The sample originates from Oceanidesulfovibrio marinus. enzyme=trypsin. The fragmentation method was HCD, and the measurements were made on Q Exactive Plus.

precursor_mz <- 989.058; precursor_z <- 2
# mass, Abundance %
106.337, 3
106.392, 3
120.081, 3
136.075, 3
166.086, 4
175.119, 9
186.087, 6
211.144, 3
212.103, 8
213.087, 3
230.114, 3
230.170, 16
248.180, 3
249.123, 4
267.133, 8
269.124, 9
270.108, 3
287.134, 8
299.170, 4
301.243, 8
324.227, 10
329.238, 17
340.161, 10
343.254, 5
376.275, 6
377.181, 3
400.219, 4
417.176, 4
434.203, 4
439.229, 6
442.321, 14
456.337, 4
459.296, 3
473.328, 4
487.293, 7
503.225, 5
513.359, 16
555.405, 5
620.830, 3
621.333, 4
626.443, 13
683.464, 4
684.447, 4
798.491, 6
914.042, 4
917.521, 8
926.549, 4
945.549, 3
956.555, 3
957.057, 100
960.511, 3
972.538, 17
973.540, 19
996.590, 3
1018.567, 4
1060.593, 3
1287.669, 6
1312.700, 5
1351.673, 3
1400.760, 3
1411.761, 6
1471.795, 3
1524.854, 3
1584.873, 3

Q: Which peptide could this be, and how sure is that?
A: (+229.16)-VLALGM(+15.99)ETPVNTAIFR (99%)

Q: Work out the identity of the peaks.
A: 957.057 [precursor-CH4SO^2], 329.238 [b1], 230.170 [intact tag], 513.359 [b3], 442.321 [b2], 626.443 [b4], 175.119 [y1], 269.124 [internal NTA-H2O], 301.243 [a1], 287.134 [internal NTA], 917.521 [y8], 1287.669 [y12-CH4SO], 1018.567 [y9], 683.464 [b5], 400.219 [internal NTAI], 1400.760 [y13-CH4SO], 1584.873 [y15-CH4SO], 1351.673 [y12], 1471.795 [b12], 996.590 [b8-CH4SO], 1060.593 [b8], 120.081 [imm. F]